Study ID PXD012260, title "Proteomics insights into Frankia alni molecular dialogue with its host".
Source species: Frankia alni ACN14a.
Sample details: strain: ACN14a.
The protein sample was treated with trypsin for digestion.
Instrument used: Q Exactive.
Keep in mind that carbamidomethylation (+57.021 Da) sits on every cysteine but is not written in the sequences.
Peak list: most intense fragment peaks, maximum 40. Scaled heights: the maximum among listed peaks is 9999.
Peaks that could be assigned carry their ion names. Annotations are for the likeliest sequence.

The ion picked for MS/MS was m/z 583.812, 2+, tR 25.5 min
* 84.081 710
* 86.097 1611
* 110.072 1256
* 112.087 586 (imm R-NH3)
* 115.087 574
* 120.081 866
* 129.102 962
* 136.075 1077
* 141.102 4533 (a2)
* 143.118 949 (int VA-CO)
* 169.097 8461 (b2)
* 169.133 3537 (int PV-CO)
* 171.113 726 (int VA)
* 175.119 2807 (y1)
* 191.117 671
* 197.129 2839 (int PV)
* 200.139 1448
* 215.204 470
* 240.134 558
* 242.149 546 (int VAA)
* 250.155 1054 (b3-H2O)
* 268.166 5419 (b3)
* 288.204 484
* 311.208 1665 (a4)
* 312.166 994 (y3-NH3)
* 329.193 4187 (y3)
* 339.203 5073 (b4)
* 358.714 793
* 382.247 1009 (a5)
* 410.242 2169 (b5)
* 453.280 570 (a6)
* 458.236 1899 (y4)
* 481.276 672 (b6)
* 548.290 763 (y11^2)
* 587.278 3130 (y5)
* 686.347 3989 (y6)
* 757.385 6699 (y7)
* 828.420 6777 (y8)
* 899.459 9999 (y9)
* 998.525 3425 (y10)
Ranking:
1) APVAAAVEEPGR | very strong
Modifications: none | Theoretical neutral mass: 1165.6091 Da | From protein: DNA polymerase III, beta chain (FRAAL1257, Q0RRA2) | Observed mass: 1165.609 Da | Order taken from the database: P10-G11